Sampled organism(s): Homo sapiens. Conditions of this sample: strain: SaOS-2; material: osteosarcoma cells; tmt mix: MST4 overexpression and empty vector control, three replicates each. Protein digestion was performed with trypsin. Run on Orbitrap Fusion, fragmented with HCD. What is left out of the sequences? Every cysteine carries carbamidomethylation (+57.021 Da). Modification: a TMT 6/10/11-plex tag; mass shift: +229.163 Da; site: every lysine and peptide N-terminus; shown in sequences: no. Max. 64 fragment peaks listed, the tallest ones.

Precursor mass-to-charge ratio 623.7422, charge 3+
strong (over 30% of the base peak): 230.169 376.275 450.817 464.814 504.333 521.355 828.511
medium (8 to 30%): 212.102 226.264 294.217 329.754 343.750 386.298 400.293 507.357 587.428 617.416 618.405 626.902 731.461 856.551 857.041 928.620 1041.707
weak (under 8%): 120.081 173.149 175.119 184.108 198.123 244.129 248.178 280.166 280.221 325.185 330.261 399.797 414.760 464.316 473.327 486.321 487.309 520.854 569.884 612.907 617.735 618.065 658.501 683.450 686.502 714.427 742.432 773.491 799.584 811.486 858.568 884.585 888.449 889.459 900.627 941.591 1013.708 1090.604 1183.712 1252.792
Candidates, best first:
#1 KVIELPNIQK: 0.99
Modifications: only the fixed ones; Theoretical neutral mass: 1868.2068 Da; Precursor error: -1.1 ppm; Bond coverage: 9 of 9; Species: Homo sapiens; Precursor neutral mass: 1868.205 Da; Residues whose order the peaks leave open: none
Peak identities: 376.275 (y1) | 504.333 (y2) | 617.416 (y3) | 731.461 (y4) | 828.511 (y5) | 414.760 (y5++) | 941.591 (y6) | 1183.712 (y8) | 587.428 (b1) | 294.217 (b1++) | 686.502 (b2) | 343.750 (b2++) | 799.584 (b3) | 400.293 (b3++) | 928.620 (b4) | 464.814 (b4++) | 1041.707 (b5) | 521.355 (b5++) | 569.884 (b6++) | 1252.792 (b7) | 626.902 (b7++) | 683.450 (b8++) | 486.321 (y2-H2O) | 487.309 (y2-NH3) | 714.427 (y4-NH3) | 811.486 (y5-NH3) | 658.501 (a2) | 900.627 (a4) | 1013.708 (a5) | 617.735 (prec-H2O+++) | 618.065 (prec-NH3+++) | 184.108 (int PN-CO) | 212.102 (int PN) | 325.185 (int LPN) | 230.169 (cleaved tag)